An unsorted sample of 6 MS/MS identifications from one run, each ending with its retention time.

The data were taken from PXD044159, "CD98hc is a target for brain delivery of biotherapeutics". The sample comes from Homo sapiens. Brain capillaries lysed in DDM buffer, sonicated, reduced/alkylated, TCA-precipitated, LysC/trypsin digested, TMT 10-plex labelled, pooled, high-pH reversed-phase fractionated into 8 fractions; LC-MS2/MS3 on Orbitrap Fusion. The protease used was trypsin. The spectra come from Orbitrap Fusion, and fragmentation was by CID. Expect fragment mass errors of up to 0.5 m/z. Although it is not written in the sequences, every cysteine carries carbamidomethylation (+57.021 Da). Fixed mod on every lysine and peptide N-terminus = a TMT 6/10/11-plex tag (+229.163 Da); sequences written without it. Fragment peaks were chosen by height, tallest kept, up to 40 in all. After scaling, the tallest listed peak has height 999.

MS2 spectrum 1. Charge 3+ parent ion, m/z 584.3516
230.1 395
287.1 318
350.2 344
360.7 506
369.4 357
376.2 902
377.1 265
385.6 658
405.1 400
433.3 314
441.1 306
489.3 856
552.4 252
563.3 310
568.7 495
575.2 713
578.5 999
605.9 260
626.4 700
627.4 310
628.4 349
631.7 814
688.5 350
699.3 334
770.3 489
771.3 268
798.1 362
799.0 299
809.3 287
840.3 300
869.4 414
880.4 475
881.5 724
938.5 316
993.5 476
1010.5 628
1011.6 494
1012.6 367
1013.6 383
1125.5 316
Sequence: GNGLQAVQQHIK, secure
Fragment annotation:
287.1  b1
376.2  y1
377.1  y1 isotope
385.6  b6^2+
489.3  y2
563.3  b9^2+
578.5  prec-18^3+
626.4  y3
627.4  y3 isotope
631.7  b10^2+
688.5  b11^2+
699.3  b5
770.3  b6
771.3  b6 isotope
869.4  b7
1125.5  b9
Retention time: 48.4 min

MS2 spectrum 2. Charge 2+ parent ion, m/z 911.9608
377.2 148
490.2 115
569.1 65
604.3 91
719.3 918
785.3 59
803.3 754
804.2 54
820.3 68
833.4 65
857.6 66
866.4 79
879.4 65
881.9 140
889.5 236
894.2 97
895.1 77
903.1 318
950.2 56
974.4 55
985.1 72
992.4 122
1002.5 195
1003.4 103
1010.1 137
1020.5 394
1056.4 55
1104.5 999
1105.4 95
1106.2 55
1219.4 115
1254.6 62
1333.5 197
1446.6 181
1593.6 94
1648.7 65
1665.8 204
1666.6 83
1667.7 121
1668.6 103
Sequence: FLNDTSLPHSCFR, secure
Fragment annotation:
377.2  b1
490.2  b2
569.1  y4
604.3  b3
719.3  b4
785.3  y6-18
803.3  y6
804.2  y6 isotope
820.3  b5
879.4  a6
889.5  b6-18
903.1  prec-18^2+
992.4  a7
1002.5  b7-18
1003.4  y8
1020.5  b7
1104.5  y9
1105.4  y9 isotope
1219.4  y10
1254.6  b9
1333.5  y11
1446.6  y12
1648.7  b12
Retention time: 82.9 min

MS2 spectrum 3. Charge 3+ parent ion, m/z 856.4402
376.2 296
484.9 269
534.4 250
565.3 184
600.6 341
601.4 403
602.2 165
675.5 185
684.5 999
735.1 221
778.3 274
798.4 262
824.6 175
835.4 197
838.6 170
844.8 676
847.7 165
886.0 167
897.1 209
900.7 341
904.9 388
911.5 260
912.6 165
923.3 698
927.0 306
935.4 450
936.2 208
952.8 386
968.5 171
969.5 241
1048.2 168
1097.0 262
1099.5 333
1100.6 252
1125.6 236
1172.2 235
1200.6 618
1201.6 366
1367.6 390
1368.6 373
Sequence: LQMPVLGMTPADDFCQGTK, secure
Fragment annotation:
376.2  y1
534.4  y3
600.6  b9^2+ or y8^2+
684.5  y10^2+
735.1  y11^2+
798.4  b5
911.5  b6
912.6  b6 isotope
935.4  y15^2+
968.5  b7
969.5  y6
1097.0  b18^2+
1099.5  b8
1100.6  b8 isotope
1200.6  b9
1201.6  b9 isotope
1367.6  y10
1368.6  y10 isotope
Retention time: 163.1 min

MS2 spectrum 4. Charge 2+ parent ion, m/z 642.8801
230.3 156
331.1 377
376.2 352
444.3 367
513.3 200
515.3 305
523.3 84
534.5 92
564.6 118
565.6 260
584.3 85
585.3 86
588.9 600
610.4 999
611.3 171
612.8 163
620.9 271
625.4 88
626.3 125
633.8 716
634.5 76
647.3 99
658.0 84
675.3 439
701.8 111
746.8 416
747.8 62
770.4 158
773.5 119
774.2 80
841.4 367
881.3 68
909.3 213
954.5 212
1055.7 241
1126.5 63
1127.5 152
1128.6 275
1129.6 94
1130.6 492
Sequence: TIACPHK, secure
Fragment annotation:
331.1  b1
376.2  y1
444.3  b2
513.3  y2
515.3  b3
610.4  y3
611.3  y3 isotope
633.8  prec-18^2+
634.5  prec-17^2+
647.3  a4
675.3  b4
770.4  y4
841.4  y5
909.3  b6
954.5  y6
Retention time: 21.4 min

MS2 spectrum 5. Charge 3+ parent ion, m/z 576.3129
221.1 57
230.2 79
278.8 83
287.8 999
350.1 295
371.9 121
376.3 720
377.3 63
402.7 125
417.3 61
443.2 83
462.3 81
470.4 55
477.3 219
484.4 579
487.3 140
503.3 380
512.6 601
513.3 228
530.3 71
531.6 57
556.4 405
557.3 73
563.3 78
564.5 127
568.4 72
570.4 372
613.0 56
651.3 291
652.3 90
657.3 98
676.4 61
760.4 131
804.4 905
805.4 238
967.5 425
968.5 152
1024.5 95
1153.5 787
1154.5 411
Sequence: CLPGFYGEPTK, secure
Fragment annotation:
287.8  y3^2+
371.9  y5-18^2+
376.3  y1
377.3  y1 isotope
402.7  b5^2+
462.3  y6^2+
477.3  y2
484.4  b6^2+
503.3  b2
512.6  b7^2+
556.4  y3-18
564.5  y8^2+
568.4  b8-18^2+
570.4  prec-18^3+
613.0  y9^2+
657.3  b4
676.4  b10^2+
760.4  y5
804.4  b5
805.4  b5 isotope
967.5  b6
968.5  b6 isotope
1024.5  b7
1153.5  b8
1154.5  b8 isotope
Retention time: 95.8 min

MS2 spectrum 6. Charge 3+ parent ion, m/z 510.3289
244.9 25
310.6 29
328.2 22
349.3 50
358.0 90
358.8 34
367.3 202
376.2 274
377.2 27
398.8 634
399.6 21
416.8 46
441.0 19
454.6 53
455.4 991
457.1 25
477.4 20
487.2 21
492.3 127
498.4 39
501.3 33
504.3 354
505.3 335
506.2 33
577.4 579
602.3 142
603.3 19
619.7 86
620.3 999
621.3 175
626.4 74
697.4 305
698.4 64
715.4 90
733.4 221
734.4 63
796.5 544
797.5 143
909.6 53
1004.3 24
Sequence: LVALAVIDEK, secure
Fragment annotation:
310.6  y3^2+
349.3  b5^2+
367.3  y4^2+
376.2  y1
377.2  y1 isotope
398.8  b6^2+
416.8  y5^2+
455.4  b7^2+
487.2  y2-18
504.3  prec-18^3+
505.3  y2
506.2  y2 isotope
577.4  b9^2+
602.3  y3-18
620.3  y3
621.3  y3 isotope
626.4  b4
697.4  b5
698.4  b5 isotope
715.4  y4-18
733.4  y4
734.4  y4 isotope
796.5  b6
797.5  b6 isotope
909.6  b7
Retention time: 153.5 min